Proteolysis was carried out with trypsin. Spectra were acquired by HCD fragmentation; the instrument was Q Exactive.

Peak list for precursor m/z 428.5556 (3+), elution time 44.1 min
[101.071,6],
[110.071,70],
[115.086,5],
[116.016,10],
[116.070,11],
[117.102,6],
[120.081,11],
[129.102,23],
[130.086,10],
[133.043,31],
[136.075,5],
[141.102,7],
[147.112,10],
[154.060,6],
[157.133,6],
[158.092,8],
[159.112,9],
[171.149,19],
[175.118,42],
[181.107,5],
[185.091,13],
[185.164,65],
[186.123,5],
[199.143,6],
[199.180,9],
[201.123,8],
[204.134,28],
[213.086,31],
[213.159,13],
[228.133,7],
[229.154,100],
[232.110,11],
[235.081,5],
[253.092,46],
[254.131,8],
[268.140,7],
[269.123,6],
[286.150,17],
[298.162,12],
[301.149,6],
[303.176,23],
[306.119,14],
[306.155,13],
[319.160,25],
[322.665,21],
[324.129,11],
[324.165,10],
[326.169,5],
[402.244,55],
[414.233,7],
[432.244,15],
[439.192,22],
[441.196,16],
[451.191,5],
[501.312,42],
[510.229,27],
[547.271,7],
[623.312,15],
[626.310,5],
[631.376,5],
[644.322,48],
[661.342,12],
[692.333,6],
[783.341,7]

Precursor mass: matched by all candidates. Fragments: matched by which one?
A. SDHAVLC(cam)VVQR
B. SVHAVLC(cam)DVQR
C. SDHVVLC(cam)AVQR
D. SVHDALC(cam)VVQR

D

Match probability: 0.99
Peak labels: 175.118 y1+; 303.176 y2+; 402.244 y3+; 501.312 y4+; 661.342 y5+; 324.165 b3+; 439.192 b4+; 510.229 b5+; 623.312 b6+; 783.341 b7+; 158.092 y1-NH3+; 286.150 y2-NH3+; 644.322 y5-NH3+; 322.665 y5-NH3++; 306.155 b3-H2O+; 159.112 a2+; 324.129 internal HDA; 101.071 immonium Q; 110.071 immonium H; 133.043 immonium C(cam)